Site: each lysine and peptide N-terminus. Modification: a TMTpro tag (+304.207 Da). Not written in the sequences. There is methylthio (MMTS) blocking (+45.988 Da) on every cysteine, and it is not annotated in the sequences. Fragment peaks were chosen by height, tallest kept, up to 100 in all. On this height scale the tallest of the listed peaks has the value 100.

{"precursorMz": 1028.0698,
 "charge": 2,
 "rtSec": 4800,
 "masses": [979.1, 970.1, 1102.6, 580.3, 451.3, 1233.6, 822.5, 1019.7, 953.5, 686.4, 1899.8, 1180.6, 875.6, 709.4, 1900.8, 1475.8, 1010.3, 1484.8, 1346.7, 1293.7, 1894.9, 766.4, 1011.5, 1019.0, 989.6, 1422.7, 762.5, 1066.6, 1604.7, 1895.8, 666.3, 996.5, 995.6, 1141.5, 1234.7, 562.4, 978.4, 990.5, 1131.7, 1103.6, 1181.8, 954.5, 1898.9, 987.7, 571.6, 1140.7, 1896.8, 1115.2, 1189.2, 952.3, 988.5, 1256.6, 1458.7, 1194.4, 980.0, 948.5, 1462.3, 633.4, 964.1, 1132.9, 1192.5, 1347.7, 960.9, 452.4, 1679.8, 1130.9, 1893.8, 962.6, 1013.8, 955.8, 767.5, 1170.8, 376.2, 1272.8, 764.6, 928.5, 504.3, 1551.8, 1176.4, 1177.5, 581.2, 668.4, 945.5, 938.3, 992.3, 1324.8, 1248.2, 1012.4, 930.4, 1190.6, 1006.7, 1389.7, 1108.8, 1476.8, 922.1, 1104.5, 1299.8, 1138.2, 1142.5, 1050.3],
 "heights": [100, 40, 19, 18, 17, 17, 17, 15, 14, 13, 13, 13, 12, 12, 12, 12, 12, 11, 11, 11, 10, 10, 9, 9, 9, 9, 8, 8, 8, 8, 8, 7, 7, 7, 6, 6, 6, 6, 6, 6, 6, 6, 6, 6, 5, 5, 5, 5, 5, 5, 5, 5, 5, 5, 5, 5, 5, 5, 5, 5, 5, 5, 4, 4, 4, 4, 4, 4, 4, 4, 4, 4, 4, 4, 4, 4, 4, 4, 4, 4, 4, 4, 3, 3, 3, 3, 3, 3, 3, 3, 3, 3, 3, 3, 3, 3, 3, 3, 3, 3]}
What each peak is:
- 376.2: b1
- 451.3: y1
- 452.4: y1 13C
- 504.3: b2
- 562.4: y2-H2O
- 580.3: y2
- 581.2: y2 13C
- 633.4: b3
- 709.4: y3
- 762.5: b4
- 822.5: y4
- 875.6: b5
- 953.5: y5
- 954.5: y5 13C
- 989.6: b6
- 990.5: b6 13C
- 1019.0: precursor-H2O(2+)
- 1066.6: y6
- 1102.6: b7
- 1103.6: b7 13C
- 1180.6: y7
- 1181.8: y7 13C
- 1233.6: b8
- 1234.7: b8 13C
- 1293.7: y8
- 1346.7: b9
- 1347.7: b9 13C
- 1422.7: y9
- 1458.7: b10-NH3
- 1475.8: b10
- 1476.8: b10 13C
- 1551.8: y10
- 1604.7: b11
- 1679.8: y11
Plausible peptides: {"AQEELNLMLEEK": "99%"}
Molecular formula: C77[13C]14H153N17[15N]4O29S
Calculated mass: 2054.1215 Da
Bonds covered: 11 of 11
Species: Homo sapiens
Residues whose order the peaks leave open: none

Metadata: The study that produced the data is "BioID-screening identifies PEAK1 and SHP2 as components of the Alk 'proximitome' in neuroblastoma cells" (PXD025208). Derived from Homo sapiens. Sample conditions: strain: neuroblastoma cell line expressing inducible ALK-BirA*; material: cells; extract: streptavidin pull-down of biotinylated proteins. enzyme=trypsin. Setup: Orbitrap Fusion Lumos, CID. Low-resolution MS/MS; allow 0.5 m/z on fragment masses.